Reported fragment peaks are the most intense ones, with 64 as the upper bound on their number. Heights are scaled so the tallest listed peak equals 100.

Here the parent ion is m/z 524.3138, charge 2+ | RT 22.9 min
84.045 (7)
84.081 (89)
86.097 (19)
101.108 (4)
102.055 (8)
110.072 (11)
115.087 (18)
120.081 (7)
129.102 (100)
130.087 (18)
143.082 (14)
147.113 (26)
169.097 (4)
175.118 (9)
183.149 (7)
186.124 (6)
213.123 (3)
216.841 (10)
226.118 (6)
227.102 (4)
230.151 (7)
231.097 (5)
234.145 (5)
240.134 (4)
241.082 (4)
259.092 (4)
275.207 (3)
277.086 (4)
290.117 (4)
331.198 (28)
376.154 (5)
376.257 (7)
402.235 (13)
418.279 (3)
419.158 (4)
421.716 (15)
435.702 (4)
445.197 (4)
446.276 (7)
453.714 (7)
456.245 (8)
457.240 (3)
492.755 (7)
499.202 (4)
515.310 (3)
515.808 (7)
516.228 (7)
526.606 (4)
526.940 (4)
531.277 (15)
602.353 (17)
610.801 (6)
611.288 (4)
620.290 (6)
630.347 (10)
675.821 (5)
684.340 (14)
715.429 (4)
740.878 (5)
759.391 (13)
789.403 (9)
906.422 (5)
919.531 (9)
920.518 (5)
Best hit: KGFLPETKK, 99%
PTMs: none; Error: +0.6 ppm; Bonds covered: 7 of 8; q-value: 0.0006; Measured neutral mass: 1046.613 Da; Order not fixed by the main ion series: P5-E6
Ions assigned: 84.045 = immonium E-18; 84.081 = immonium K-17; 86.097 = immonium L/I; 101.108 = a1; 102.055 = immonium E; 120.081 = immonium F; 129.102 = y1-18; 130.087 = y1-17; 147.113 = y1; 169.097 = b2-17; 186.124 = b2; 275.207 = y2; 376.257 = y3; 418.279 = a4; 446.276 = b4; 456.245 = internal-PETK; 515.310 = parent-18^2; 515.808 = parent-17^2; 602.353 = y5; 715.429 = y6; 919.531 = y8
Probable co-eluting peptide: AAM[Oxidation]EVEAPSK, 2+, precursor 524.75. Ions: 143.082 = b2; 234.145 = y2; 290.117 = b3; 331.198 = y3; 402.235 = y4; 419.158 = b4; 531.277 = y5; 630.347 = y6; 759.391 = y7; 906.422 = y8

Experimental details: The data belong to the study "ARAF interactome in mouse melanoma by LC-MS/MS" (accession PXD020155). The sample was prepared from Mus musculus. Sample details: strain: NRAS-mutated mouse melanoma cells; material: cultured melanoma cells; medium: HAM F-12 with 10% fetal bovine serum; extract: anti-ARAF immunoprecipitation, on-bead tryptic digest. Protease used: trypsin. For these measurements the instrument was Q Exactive HF-X and fragmentation was done by HCD.